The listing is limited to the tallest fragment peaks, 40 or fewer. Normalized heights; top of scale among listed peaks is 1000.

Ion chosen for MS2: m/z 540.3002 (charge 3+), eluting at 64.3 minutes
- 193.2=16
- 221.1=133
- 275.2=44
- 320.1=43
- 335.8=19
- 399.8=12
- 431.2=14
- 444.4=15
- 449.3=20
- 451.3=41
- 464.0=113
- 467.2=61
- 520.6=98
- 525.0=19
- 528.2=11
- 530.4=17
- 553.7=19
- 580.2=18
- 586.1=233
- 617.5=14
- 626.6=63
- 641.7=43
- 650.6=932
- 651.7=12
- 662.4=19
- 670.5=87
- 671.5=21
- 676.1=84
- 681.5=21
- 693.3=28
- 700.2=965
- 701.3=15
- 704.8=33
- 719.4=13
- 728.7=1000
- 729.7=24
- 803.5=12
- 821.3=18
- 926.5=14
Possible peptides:
* YGVQ[Deamidated]MIGAKPEAIIK, 99%
Modified residues: deamidation on Q4
Calculated mass: 1617.8800 Da
Precursor mass error: -0.8 ppm
Matched intensity: 84%
Peak identities: y(6) = 670.5; y(9) = 926.5; y(9)^2 = 464.0; y(10)^2 = 520.6; y(11)^2 = 586.1; y(12)^2 = 650.6; y(13)^2 = 700.2; y(14)^2 = 728.7; b(2) = 221.1; b(3) = 320.1; b(6) = 693.3; y(6) 13C = 671.5

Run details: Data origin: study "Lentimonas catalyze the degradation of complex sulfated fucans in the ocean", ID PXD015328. Sample details: organism: Lentimonas sp; material: cells; extract: soluble proteins, in-gel tryptic digest. Proteins were subjected to digestion with trypsin. Fragment spectra were generated by CID and measured on LTQ Orbitrap. Fragments were measured at unit resolution, so match them within 0.5 m/z.